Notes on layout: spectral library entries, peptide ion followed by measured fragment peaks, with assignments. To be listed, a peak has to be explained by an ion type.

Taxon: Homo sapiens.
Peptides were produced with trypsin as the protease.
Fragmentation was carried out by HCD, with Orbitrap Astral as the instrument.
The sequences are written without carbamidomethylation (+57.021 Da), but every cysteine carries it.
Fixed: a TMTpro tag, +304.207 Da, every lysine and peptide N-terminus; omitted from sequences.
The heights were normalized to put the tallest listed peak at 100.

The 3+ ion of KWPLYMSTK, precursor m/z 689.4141
136.076:25 [imm. Y]; 305.212:40 [intact tag];
369.260:49 [b1++]; 374.206:21 [int(PLY)];
451.326:19 [y1+]; 552.371:53 [y2+];
567.370:100 [b4++]; 639.407:39 [y3+];
648.898:85 [b5++]; 709.523:31 [a1+];
714.422:20 [b6++]; 737.516:23 [b1+];
770.437:54 [y4+]; 923.594:27 [b2+];
933.516:87 [y5+]; 1143.630:53 [y7+];
1296.807:38 [b5+]; 1329.725:27 [y8+]
Assignment confidence: secure

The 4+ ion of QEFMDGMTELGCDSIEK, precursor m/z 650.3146
120.080:46 [imm. F]; 218.059:8 [int(GC)];
281.679:16 [y2-H2O++]; 333.085:12 [int(GCD)];
347.226:8 [y3++]; 363.094:6 [int(CDS)];
433.271:27 [b1+]; 451.319:67 [y1+];
562.318:65 [b2+]; 580.362:100 [y2+];
613.319:8 [y8++]; 681.385:10 [a3+];
693.444:14 [y3+]; 709.384:43 [b3+];
840.421:12 [b4+]; 895.512:11 [y5+];
955.452:13 [b5+]; 1012.479:30 [b6+];
1143.524:7 [b7+]
Assignment confidence: secure

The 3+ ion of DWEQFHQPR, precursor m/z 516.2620
110.071:100 [imm. H]; 120.080:61 [imm. F];
158.092:13 [y1-NH3+]; 159.091:35 [imm. W];
175.119:44 [y1+]; 255.144:13 [y2-NH3+];
266.125:24 [int(HQ)]; 272.171:69 [y2+];
285.135:10 [int(FH)]; 342.683:11 [y5++];
383.207:9 [y3-NH3+]; 398.200:8 [y6-NH3++];
400.229:46 [y3+]; 413.192:27 [int(QFH)];
420.241:83 [b1+]; 510.257:8 [parent-H2O+++];
510.584:11 [parent-NH3+++]; 537.288:73 [y4+];
541.250:8 [int(QFHQ)]; 578.325:23 [a2+];
606.321:74 [b2+]; 684.358:59 [y5+];
707.367:12 [a3+]; 735.362:59 [b3+];
795.389:11 [y6-NH3+]; 812.413:26 [y6+];
863.426:40 [b4+]; 941.452:13 [y7+];
993.471:11 [b5-NH3+]; 1010.485:10 [b5+]
Assignment confidence: secure

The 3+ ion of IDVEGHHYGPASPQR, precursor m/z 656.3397
110.071:100 [imm. H]; 167.093:6 [int(GH-CO)];
175.119:10 [y1+]; 195.087:3 [int(GH)];
226.118:5 [int(PQ)]; 247.130:2 [int(HH-CO)];
273.134:13 [int(HY-CO)]; 275.124:2 [int(HH)];
286.151:2 [y2-NH3+]; 301.128:7 [int(HY)];
305.216:2 [intact tag]; 328.179:2 [y6++];
383.203:14 [y3-NH3+]; 390.304:2 [a1+];
400.230:7 [y3+]; 418.298:7 [b1+];
470.233:4 [y4-NH3+]; 478.260:7 [b6++];
487.263:6 [y4+]; 497.744:2 [y9-H2O++];
506.749:12 [y9++]; 533.325:27 [b2+];
537.786:3 [b7-H2O++]; 546.788:9 [b7++];
628.320:4 [b8++]; 632.393:11 [b3+];
638.328:2 [y6-NH3+]; 650.336:2 [parent-H2O+++];
695.348:4 [y7-NH3+]; 712.372:49 [y7+];
717.847:4 [y13++]; 761.437:13 [b4+];
775.383:7 [b12-H2O++]; 818.457:29 [b5+];
875.436:65 [y8+]; 927.519:12 [a6+];
955.518:20 [b6+]; 995.469:2 [y9-NH3+];
1012.495:22 [y9+]; 1149.563:3 [y10+];
1206.571:5 [y11+]; 1335.621:4 [y12+];
1549.714:3 [y14+]
Assignment confidence: secure